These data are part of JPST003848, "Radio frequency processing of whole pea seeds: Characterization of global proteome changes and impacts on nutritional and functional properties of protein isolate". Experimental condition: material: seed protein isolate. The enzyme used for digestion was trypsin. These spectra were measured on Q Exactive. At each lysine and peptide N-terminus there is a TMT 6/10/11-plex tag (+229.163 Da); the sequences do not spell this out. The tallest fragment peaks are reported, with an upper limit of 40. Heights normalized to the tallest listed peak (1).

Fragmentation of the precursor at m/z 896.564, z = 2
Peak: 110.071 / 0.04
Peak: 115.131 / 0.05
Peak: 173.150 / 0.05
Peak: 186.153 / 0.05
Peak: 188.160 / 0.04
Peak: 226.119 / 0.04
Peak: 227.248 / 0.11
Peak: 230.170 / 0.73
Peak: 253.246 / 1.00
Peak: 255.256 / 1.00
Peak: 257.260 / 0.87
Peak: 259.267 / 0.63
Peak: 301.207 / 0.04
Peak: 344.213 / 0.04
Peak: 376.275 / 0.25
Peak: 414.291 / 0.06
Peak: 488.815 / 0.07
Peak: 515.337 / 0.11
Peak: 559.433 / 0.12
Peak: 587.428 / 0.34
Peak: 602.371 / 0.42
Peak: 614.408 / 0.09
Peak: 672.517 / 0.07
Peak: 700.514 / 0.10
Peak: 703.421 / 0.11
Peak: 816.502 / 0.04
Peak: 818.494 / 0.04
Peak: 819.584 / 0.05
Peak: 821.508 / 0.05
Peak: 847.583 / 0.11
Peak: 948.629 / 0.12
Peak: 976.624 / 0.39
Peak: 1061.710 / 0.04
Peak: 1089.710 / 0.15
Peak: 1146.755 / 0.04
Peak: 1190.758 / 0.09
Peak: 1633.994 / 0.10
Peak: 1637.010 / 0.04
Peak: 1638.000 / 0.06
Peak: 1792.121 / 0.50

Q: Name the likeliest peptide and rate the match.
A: KLFEITPEK (0.99)

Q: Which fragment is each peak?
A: 230.170 -> tag ion, 376.275 -> y1+, 488.815 -> b4++, 559.433 -> a1+, 587.428 -> b1+, 602.371 -> y3+, 672.517 -> a2+, 700.514 -> b2+, 703.421 -> y4+, 816.502 -> y5+, 819.584 -> a3+, 847.583 -> b3+, 948.629 -> a4+, 976.624 -> b4+, 1061.710 -> a5+, 1089.710 -> b5+, 1190.758 -> b6+, 1792.121 -> parent+